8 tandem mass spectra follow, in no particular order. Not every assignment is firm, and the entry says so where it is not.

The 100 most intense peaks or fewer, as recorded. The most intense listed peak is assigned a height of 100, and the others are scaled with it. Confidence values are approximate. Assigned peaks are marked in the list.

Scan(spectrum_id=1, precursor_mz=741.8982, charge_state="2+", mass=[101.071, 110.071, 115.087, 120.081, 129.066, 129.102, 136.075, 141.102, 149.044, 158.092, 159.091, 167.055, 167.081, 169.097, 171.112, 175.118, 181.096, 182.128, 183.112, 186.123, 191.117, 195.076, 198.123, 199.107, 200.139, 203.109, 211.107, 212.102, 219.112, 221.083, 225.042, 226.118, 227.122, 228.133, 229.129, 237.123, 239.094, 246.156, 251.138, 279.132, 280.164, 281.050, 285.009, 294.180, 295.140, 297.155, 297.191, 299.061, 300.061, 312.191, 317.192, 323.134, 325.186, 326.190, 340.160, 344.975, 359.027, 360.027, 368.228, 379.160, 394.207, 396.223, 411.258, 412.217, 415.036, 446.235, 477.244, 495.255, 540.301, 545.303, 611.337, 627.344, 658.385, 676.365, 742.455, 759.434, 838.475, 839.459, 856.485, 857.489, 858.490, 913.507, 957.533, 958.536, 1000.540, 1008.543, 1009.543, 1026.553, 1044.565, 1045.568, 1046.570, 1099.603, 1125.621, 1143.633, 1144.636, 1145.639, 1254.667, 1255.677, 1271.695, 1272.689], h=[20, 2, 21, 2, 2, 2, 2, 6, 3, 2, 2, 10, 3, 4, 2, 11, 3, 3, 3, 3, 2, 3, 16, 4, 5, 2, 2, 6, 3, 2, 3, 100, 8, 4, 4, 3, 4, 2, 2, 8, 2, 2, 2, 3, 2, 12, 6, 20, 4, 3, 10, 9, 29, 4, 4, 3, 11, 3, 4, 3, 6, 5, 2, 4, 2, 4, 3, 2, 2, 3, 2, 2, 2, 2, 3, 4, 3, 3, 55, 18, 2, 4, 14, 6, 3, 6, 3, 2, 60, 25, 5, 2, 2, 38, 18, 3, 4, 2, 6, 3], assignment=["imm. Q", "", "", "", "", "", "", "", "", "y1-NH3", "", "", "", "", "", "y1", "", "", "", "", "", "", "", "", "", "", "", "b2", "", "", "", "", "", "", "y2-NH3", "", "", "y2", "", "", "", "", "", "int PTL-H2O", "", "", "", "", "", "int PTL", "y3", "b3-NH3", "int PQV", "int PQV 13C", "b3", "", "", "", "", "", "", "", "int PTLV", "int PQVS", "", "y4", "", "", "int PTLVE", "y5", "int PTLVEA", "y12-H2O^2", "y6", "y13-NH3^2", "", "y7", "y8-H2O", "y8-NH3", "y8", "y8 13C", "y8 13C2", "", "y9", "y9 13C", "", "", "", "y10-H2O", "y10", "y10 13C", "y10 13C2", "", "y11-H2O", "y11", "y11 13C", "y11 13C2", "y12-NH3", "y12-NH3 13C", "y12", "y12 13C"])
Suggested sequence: (carb)-APQVSTPTLVEAAR
Confidence: more likely than not

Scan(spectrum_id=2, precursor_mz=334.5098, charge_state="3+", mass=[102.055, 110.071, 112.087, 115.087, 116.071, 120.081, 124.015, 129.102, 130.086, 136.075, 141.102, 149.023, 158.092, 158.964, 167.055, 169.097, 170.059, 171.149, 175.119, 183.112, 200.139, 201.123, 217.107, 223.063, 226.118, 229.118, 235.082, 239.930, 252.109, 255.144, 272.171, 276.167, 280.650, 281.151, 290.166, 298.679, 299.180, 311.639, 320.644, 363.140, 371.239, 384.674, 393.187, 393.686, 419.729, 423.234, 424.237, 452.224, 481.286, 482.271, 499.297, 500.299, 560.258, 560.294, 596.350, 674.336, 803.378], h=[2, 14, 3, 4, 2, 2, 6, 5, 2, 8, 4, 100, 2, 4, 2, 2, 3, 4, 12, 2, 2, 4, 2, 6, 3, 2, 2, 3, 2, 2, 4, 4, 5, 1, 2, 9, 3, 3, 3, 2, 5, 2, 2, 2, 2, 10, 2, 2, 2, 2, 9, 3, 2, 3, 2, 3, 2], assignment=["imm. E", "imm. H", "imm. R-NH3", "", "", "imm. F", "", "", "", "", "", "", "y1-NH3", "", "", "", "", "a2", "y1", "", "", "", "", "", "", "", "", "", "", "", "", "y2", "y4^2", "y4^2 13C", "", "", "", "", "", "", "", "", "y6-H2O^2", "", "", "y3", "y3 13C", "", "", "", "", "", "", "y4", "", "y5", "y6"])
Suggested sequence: VVENHFTR
Confidence: almost certain
PTMs: none

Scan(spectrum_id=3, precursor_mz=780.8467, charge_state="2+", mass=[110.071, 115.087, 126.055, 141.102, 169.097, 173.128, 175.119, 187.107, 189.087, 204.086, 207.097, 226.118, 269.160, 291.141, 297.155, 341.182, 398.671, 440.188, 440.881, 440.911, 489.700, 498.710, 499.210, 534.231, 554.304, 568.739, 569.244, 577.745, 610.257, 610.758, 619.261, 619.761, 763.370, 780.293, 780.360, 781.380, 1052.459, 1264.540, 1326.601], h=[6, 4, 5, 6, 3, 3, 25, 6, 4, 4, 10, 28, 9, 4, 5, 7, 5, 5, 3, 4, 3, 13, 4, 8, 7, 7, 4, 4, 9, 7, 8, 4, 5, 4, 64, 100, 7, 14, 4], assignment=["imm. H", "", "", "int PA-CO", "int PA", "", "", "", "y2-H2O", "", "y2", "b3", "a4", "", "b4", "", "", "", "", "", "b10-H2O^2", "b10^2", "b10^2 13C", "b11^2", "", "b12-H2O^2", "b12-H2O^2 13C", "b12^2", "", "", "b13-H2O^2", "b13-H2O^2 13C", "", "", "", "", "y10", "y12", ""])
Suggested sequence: AGPAPDHQAEASTVTS with a sodium ion in place of a proton (+21.982 Da); the site is not settled
Confidence: about even

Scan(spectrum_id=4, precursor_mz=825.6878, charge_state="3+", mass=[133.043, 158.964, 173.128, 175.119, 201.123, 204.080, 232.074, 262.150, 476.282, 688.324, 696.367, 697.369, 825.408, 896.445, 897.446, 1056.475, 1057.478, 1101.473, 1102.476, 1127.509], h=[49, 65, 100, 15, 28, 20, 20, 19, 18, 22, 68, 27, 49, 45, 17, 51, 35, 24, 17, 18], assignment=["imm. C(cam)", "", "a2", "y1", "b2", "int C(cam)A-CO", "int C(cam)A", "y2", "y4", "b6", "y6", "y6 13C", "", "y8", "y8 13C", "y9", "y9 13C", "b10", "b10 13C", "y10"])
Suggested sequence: SLSERDPNSDSC(cam)AC(cam)AEGYTLSR
Confidence: highly likely
PTMs: carbamidomethylation on C12 and carbamidomethylation on C14

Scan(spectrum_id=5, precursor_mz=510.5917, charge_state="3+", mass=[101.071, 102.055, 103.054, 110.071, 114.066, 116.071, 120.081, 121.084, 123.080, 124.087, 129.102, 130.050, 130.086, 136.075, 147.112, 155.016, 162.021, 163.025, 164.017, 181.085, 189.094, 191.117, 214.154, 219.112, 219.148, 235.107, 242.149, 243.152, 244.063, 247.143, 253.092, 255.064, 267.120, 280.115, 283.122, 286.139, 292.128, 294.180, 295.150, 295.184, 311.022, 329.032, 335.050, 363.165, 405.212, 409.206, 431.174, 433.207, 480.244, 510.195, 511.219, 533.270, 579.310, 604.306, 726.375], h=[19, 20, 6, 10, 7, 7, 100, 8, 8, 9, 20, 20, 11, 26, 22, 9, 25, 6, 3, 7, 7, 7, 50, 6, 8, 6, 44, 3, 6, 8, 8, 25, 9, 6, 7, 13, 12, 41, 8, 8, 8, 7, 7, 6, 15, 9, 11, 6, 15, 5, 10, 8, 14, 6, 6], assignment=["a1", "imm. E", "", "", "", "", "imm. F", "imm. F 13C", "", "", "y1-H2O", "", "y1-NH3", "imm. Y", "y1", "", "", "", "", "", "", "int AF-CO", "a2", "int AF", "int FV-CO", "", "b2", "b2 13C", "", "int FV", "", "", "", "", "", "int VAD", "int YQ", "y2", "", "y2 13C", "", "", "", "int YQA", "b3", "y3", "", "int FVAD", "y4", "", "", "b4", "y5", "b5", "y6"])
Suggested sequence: (cam)-ALYQAEAFVADFK
Confidence: more likely than not

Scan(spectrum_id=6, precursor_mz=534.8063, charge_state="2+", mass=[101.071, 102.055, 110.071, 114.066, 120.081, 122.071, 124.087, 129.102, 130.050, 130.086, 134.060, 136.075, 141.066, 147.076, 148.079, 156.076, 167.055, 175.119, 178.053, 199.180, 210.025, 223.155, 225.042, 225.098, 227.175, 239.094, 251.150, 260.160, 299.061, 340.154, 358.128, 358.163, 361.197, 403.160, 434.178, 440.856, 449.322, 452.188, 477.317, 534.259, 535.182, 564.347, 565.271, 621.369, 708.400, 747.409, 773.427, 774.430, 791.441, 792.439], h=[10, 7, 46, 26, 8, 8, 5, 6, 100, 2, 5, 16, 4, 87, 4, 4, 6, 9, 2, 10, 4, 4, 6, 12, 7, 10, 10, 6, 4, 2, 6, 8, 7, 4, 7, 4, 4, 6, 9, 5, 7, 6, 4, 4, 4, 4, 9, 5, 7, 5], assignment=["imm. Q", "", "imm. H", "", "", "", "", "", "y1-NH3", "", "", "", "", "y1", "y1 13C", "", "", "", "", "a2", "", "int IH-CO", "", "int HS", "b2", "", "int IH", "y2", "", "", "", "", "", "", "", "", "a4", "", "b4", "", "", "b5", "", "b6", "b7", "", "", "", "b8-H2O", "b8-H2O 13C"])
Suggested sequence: LLIHSGSTLQ
Confidence: almost certain
PTMs: none

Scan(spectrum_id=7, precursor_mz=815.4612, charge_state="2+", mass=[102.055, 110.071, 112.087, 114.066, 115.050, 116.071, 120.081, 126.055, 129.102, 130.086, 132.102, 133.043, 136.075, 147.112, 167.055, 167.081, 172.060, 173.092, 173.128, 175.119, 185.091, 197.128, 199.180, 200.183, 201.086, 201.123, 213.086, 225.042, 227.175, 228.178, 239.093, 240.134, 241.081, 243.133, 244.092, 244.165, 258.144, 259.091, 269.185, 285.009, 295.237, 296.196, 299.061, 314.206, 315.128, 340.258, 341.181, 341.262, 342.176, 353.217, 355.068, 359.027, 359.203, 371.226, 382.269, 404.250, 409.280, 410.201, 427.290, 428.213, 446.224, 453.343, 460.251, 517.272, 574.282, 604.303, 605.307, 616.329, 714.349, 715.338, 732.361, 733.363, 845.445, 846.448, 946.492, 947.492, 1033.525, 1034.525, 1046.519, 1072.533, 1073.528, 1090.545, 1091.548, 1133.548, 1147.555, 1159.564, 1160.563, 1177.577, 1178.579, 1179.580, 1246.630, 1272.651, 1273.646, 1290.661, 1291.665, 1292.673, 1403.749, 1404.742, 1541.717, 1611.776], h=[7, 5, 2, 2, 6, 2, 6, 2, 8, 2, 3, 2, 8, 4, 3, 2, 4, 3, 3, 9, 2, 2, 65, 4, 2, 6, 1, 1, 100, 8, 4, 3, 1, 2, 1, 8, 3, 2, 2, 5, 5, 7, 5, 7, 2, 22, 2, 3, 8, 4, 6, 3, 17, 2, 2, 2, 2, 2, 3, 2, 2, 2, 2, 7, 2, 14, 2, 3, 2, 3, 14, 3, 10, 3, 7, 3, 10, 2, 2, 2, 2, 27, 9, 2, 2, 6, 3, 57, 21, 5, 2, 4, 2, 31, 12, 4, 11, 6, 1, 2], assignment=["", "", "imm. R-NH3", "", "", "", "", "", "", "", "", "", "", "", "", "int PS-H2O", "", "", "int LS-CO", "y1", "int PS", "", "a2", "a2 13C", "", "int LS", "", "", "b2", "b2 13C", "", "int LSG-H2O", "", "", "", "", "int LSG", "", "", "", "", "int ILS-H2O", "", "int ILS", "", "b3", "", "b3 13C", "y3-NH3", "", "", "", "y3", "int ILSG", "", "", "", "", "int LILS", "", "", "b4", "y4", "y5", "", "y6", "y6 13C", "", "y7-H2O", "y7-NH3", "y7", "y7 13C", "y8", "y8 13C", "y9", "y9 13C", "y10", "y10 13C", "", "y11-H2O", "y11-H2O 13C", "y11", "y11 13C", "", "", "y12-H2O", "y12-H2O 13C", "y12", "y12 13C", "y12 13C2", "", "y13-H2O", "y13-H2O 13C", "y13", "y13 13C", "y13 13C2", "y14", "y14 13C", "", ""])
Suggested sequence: LLILSGSTLQSGTPSR
Confidence: more likely than not

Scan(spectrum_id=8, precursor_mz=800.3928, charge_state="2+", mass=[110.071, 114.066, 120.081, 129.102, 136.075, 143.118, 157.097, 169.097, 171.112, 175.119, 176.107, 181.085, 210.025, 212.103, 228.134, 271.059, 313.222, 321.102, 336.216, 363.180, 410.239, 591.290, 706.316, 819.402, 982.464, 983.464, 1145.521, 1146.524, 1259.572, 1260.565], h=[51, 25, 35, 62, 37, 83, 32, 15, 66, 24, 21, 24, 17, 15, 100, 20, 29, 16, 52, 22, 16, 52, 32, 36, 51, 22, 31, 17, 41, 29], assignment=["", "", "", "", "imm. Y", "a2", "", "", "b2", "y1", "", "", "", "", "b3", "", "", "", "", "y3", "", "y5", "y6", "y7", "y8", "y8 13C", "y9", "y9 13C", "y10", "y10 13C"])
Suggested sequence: VAGINYYLDVEMGR
Confidence: almost certain
PTMs: none

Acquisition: The analysed material came from Rattus norvegicus. The study defines the protein composition of scent marks deposited by female rats and compares it with voided urine and clitoral gland extracts to identify the tissue origin of scent proteins. Samples come from Brown Norway and Wistar Han laboratory females and from wild-caught females, and were analysed by label-free quantitative proteomics. The digesting enzyme was trypsin.